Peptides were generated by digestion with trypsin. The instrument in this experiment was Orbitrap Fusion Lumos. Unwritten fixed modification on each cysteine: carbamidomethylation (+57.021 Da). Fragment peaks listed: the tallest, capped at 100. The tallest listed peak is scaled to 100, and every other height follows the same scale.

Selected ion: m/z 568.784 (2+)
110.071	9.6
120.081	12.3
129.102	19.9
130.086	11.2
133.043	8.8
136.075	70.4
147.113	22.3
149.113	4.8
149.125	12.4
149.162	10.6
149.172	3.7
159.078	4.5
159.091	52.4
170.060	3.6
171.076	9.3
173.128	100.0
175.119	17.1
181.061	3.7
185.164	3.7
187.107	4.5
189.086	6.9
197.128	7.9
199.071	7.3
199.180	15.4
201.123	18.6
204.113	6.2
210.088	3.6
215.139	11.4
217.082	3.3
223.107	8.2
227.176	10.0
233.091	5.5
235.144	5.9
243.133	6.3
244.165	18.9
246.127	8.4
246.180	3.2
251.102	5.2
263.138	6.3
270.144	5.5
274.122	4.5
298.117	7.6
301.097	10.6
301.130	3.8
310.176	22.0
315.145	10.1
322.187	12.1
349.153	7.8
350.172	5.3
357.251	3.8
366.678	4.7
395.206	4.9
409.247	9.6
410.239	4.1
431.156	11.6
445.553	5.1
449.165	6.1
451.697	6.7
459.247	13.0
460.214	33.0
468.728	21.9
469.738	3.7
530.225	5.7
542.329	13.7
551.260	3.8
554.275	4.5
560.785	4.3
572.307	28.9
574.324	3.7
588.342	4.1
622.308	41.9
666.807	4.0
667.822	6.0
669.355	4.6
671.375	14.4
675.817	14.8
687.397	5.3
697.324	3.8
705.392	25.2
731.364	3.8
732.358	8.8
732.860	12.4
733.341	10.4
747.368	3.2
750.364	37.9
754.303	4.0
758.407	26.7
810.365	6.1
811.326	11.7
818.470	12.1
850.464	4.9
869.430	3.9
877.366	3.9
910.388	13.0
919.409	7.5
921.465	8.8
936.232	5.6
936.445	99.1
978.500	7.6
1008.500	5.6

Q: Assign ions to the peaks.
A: Imm-H (110.071), Imm-F (120.081), Imm-Y (136.075), Imm-W (159.091), a2 (173.128), y1 (175.119), b2 (201.123), internal YH (301.130), internal WQ (315.145), y2 (322.187), y3 (459.247), y6-NH3++ (460.214), y6++ (468.728), y4 (622.308), y5-NH3 (733.341), y5 (750.364), y6 (936.445)

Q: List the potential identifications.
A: TVWQYHFR [0.99]
Probable co-eluting peptide: ESYSVYVYK (2+), giving y1 (147.113), b2 (217.082), y2 (310.176), y3 (409.247), y4 (572.307), y5 (671.375), y6 (758.407), y7 (921.465), y8 (1008.500)